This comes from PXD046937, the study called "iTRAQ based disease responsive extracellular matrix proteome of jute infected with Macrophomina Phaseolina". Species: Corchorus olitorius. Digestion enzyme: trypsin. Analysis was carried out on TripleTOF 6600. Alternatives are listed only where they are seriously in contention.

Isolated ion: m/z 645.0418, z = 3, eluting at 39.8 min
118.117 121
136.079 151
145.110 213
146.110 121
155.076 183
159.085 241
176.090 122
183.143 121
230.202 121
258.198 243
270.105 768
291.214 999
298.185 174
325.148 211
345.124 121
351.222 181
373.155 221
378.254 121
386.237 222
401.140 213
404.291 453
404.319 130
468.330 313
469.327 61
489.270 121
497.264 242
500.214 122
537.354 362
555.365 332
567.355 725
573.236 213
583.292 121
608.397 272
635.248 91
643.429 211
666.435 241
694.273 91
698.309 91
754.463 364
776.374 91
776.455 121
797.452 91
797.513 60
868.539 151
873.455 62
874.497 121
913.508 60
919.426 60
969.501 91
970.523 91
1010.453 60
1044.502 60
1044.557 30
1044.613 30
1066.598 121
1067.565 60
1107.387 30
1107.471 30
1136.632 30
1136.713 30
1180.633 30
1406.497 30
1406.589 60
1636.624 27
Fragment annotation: 291.214: y1 +K[iTRAQ4plex]; 146.110: y1++; 404.291: y2 +I; 567.355: y3 +Y; 666.435: y4 +V; 969.501: y7 +GDM; 258.198: b1 +[iTRAQ4plex]-I; 468.330: b3 +PL; 555.365: b4 +S; 754.463: b6 +AQ; 1136.632: b10; 537.354: b4-H2O; 608.397: b5-H2O; 230.202: a1; 270.105: int(PGD); 500.214: int(PGDMV); 145.110: intact tag
Peptide: [iTRAQ4plex]-IPLSAQLPGDMVYIK[iTRAQ4plex]
Confidence: 0.99
Other contenders: none close
Molecular formula: C84[13C]6H149N19[15N]2O23S | Calculated monoisotopic mass: 1932.0998 Da | Error: +2.0 ppm | Intensity explained: 52% | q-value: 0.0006 | Protein: Photosynthesis system II assembly factor Ycf48/Hcf136-like domain-containing protein (COLO4_19602, A0A1R3J4K0)